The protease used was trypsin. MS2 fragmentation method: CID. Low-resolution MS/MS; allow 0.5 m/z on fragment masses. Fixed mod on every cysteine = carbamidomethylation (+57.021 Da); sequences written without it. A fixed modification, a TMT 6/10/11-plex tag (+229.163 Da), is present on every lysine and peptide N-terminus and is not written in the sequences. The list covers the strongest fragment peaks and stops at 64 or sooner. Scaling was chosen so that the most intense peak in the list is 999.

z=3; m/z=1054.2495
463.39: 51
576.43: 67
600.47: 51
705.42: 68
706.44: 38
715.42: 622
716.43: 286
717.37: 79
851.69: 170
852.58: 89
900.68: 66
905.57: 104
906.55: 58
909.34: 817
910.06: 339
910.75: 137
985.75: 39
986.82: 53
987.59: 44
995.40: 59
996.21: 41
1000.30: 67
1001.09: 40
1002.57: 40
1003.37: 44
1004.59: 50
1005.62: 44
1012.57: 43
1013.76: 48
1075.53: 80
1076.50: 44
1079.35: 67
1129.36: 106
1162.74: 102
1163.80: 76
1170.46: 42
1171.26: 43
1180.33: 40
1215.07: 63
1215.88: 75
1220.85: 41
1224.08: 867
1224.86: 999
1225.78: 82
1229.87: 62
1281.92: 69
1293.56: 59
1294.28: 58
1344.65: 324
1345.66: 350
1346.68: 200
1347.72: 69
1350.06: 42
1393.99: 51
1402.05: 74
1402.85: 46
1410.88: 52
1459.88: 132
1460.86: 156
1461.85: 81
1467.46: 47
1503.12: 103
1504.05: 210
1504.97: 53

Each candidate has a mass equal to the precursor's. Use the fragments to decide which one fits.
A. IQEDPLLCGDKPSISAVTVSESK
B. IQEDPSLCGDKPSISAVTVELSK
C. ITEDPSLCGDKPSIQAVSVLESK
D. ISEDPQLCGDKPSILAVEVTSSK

Answer: B

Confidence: 0.99
Peak annotations:
463.39: y2
576.43: y3
705.42: y4
905.57: y6
1004.59: y7
1162.74: y9
1459.88: y12
909.34: y13++
1224.08: y19++
1345.66: y21++
600.47: b3
715.42: b4
1012.57: b7
1344.65: b10
851.69: b11++
706.44: y4 isotope
716.43: b4 isotope
906.55: y6 isotope
1163.80: y9 isotope